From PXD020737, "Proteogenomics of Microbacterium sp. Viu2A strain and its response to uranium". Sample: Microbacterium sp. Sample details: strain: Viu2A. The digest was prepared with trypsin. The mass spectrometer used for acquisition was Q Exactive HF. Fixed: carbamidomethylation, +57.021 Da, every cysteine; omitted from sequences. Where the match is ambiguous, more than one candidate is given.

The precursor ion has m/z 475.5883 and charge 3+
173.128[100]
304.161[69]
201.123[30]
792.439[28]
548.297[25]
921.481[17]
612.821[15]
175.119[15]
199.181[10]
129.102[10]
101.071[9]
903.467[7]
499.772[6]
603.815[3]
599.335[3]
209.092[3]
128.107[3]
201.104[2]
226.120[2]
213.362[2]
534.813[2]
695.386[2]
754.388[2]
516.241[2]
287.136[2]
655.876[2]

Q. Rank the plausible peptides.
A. TVEPGAVVRPDER, 99%

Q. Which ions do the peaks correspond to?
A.
| m/z | ion |
|---|---|
| 173.128 | a2 |
| 175.119 | y1 |
| 201.123 | b2 |
| 226.120 | internal PGA |
| 287.136 | y2-NH3 |
| 304.161 | y2 |
| 499.772 | y9++ |
| 516.241 | y4 |
| 548.297 | y10++ |
| 603.815 | y11-H2O++ |
| 612.821 | y11++ |
| 754.388 | y6-NH3 |

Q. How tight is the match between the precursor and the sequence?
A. The calculated m/z is 475.5879, so the error is +0.8 ppm.

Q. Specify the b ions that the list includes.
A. b2.